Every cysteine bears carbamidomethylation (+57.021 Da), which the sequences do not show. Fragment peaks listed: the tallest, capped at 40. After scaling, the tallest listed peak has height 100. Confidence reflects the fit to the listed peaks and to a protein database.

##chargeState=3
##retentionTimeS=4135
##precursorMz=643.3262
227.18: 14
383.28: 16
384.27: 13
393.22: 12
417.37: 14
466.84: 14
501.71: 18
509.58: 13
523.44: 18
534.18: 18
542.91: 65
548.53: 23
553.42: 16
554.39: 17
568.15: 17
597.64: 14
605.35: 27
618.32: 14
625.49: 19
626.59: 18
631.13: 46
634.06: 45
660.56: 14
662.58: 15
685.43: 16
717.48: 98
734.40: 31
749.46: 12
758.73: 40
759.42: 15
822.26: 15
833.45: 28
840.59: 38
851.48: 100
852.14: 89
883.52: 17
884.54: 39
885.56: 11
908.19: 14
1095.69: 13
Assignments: 605.35 y5, 734.40 y6 +E, 833.45 y7 +V, 417.37 y7++, 466.84 y8++ +V, 758.73 y13++, 851.48 y14++ +W, 568.15 y14+++, 908.19 y15++ +L, 227.18 b2 +LL, 1095.69 b9, 548.53 b9++, 662.58 b11++ +VE, 749.46 y13-H2O++
Possible identities:
1) LLWMDLHSVVEDSDIR | 0.90
Modified residues: none; Formula: C85H134N22O27S; Calculated mass: 1926.9509 Da; Precursor mass error: +3.0 ppm; Backbone bonds with an ion: 7 of 15; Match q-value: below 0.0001; Precursor neutral mass: 1926.957 Da; Order not shown by the fragments: M4-S8, D12-R16

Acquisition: Sampled organism(s): Cutibacterium granulosum DSM 20700. Protease used: trypsin. Fragment spectra were generated by CID and measured on Orbitrap Fusion Lumos. Fragment tolerance: 0.5 m/z.